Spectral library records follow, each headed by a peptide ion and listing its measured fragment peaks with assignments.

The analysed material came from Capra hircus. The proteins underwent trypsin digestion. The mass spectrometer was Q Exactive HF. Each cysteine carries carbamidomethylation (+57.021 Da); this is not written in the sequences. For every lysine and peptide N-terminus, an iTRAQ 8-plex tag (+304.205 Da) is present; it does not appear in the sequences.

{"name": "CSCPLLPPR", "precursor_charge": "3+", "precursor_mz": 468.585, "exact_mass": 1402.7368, "peaks": {"102.055": 11, "105.066": 21, "110.071": 18, "133.043": [84, "imm. C(cam)"], "139.086": 12, "145.100": 18, "147.108": 27, "153.108": 100, "163.112": 10, "175.119": [61, "y1"], "183.149": [49, "internal PL-CO"], "201.182": 16, "203.184": 15, "211.144": [41, "internal PL"], "212.140": 15, "219.127": 12, "219.193": 10, "230.644": 10, "233.124": 18, "255.145": [22, "y2-NH3"], "272.173": [19, "y2"], "305.208": 26, "309.193": 14, "352.198": [46, "y3-NH3"], "369.224": [86, "y3"], "374.230": 36, "434.252": 10, "437.244": [10, "a1"], "451.317": 13, "465.238": [44, "b1"], "482.310": [53, "y4"], "524.280": [15, "a2"], "534.259": [22, "b2-H2O"], "552.271": [20, "b2"], "595.394": [24, "y5"], "603.280": 10, "621.284": 19, "684.306": [16, "a3"], "692.446": [64, "y6"], "712.302": [25, "b3"]}}
Confidence: high